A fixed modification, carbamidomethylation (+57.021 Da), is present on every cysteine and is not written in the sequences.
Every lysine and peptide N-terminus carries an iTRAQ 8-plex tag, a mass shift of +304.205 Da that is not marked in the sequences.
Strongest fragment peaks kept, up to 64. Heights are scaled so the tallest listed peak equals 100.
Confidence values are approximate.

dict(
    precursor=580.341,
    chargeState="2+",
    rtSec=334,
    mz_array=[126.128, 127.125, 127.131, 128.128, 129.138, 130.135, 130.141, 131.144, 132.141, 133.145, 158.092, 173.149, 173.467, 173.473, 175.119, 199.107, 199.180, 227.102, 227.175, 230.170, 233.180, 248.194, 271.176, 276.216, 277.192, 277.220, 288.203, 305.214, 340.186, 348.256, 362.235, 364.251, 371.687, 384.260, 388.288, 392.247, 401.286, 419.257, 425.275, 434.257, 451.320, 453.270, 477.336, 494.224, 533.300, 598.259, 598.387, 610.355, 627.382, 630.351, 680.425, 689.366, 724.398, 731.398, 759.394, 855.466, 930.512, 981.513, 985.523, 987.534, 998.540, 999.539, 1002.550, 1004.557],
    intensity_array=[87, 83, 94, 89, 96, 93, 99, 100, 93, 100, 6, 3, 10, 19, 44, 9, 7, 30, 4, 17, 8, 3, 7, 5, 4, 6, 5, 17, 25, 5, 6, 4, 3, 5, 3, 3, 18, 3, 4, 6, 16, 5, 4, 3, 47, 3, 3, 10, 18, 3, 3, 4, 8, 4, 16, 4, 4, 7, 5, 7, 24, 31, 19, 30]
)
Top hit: GGNPELIR
Estimated probability: 90%
Runners-up: none in contention
Theoretical neutral mass: 1158.6664 Da | Explained intensity: 14% | Cleavages seen: 7 of 7 | Protein match: Serine--tRNA ligase, cytoplasmic (SES1, P07284) | Position in protein: 12-19 | Protein's organism: Saccharomyces cerevisiae
Explained peaks: y1 175.119 | y2 288.203 | y3 401.286 | y5 627.382 | b1 362.235 | b2 419.257 | b3 533.300 | b4 630.351 | b5 759.394 | y1-NH3 158.092 | y2-NH3 271.176 | y3-NH3 384.260 | y5-NH3 610.355 | y6-NH3 724.398 | a5 731.398 | tag ion 305.214

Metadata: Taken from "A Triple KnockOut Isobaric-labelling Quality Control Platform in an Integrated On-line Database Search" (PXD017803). Source species: Saccharomyces cerevisiae. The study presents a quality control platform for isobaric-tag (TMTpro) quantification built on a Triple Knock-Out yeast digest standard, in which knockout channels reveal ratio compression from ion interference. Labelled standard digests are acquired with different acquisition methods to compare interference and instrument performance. The digestion used trypsin. Peptides were fragmented with HCD.